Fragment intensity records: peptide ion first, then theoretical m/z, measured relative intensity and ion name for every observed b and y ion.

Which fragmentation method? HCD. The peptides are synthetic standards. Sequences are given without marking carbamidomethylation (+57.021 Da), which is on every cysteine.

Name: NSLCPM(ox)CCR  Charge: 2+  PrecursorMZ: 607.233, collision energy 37
739.268=999 "y5"
202.082=559 "b2"
315.166=539 "b3"
899.299=280 "y6"
370.138=260 "y5²⁺"
495.180=220 "y3"
175.119=140 "y1"
450.153=100 "y6²⁺"
1012.383=100 "y7"
335.150=80 "y2"
642.216=80 "y4"

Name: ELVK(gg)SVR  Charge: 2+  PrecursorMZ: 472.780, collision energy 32
603.357=999 "y4"
361.219=939 "y3"
702.426=799 "y5"
351.716=430 "y5²⁺"
243.134=270 "b2"
175.119=230 "y1"
274.187=140 "y2"
302.182=110 "y4²⁺"
408.259=70 "y6²⁺"
815.510=40 "y6"

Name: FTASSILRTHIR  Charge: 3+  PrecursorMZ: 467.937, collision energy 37
577.344=999 "y10²⁺"
627.867=649 "y11²⁺"
175.119=470 "y1"
541.825=300 "y9²⁺"
526.310=130 "y4"
498.309=90 "y8²⁺"
249.123=80 "b2"
425.262=60 "y3"
288.203=50 "y2"
454.793=30 "y7²⁺"
341.709=20 "y5²⁺"
398.251=20 "y6²⁺"

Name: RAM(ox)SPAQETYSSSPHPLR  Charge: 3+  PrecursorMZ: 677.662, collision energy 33
880.464=999 "y8"
630.303=599 "b6"
619.367=589 "y5"
1043.527=529 "y9"
385.256=490 "y3"
793.432=440 "y7"
758.361=410 "b7"
887.404=320 "b8"
988.452=320 "b9"
706.399=300 "y6"
1144.575=300 "y10"
462.213=250 "b4"
444.206=210 "b8²⁺"
280.136=160 "b5²⁺"
494.729=160 "b9²⁺"
175.119=150 "y1"
1273.617=130 "y11"
315.655=120 "b6²⁺"
379.684=110 "b7²⁺"
261.661=100 "y4²⁺"
310.187=100 "y5²⁺"
522.315=80 "y4"
375.181=70 "b3"
440.735=70 "y8²⁺"
1412.611=60 "b13"
1151.515=50 "b10"
397.219=40 "y7²⁺"
619.777=40 "b11²⁺"
288.203=30 "y2"
353.703=30 "y6²⁺"
572.791=30 "y10²⁺"
823.865=30 "b15²⁺"
1238.547=30 "b11"

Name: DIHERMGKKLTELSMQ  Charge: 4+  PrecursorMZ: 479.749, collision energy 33
147.076=999 "y1"
546.959=362 "b14³⁺"
819.935=212 "b14²⁺"
480.254=150 "b12³⁺"
366.177=125 "b3"
517.949=112 "b13³⁺"
229.118=87 "b2"
719.877=75 "b12²⁺"
776.419=62 "b13²⁺"
326.164=50 "b5²⁺"
590.639=50 "b15³⁺"
278.117=37 "y2"
474.592=37 "y12³⁺"
548.290=37 "b9²⁺"
484.243=25 "b8²⁺"
495.220=25 "b4"
604.832=25 "b10²⁺"
651.321=25 "b5"
655.356=25 "b11²⁺"
711.384=25 "y12²⁺"
967.478=12 "b8"

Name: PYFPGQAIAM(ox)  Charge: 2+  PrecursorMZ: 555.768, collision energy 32
237.090=999 "y2"
166.053=969 "y1"
261.123=400 "b2"
761.362=320 "b7"
690.325=230 "b6"
408.192=210 "b3"
703.344=110 "y7"
874.446=90 "b8"
562.266=80 "b5"
350.174=70 "y3"

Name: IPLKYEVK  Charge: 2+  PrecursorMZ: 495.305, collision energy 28
438.763=999 "y7²⁺"
876.519=230 "y7"
779.466=160 "y6"
246.181=120 "y2"
666.382=100 "y5"
211.144=70 "b2"
744.429=70 "b6"
538.287=50 "y4"
147.113=40 "y1"
843.497=30 "b7"
390.237=20 "y6²⁺"

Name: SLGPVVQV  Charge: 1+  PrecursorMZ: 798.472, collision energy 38
454.266=999 "b5"
246.145=919 "y2"
258.145=790 "b3"
201.123=741 "b2"
355.198=548 "b4"
345.213=500 "y3"
541.334=226 "y5"
553.334=210 "b6"
118.086=81 "y1"

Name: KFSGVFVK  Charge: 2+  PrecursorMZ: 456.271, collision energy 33
783.440=999 "y7"
147.113=948 "y1"
636.372=923 "y6"
393.250=436 "y3"
246.181=384 "y2"
363.203=384 "b3"
666.361=307 "b6"
519.293=282 "b5"
549.340=154 "y5"
765.429=154 "b7"
276.171=128 "b2"
492.318=77 "y4"
420.224=51 "b4"
260.150=26 "b5²⁺"

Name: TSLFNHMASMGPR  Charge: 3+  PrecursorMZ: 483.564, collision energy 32
618.303=999 "y6"
749.343=859 "y7"
630.802=739 "y11²⁺"
574.260=669 "y10²⁺"
443.705=629 "y8²⁺"
674.318=549 "y12²⁺"
500.726=420 "y9²⁺"
547.266=420 "y5"
189.087=410 "b2"
886.402=350 "y8"
329.193=220 "y3"
1000.445=220 "y9"
460.234=160 "y4"
272.172=50 "y2"
700.341=50 "b6"
1147.514=50 "y10"
175.119=40 "y1"
350.674=20 "b6²⁺"
989.451=20 "b9"
165.100=10 "y3²⁺"
302.171=10 "b3"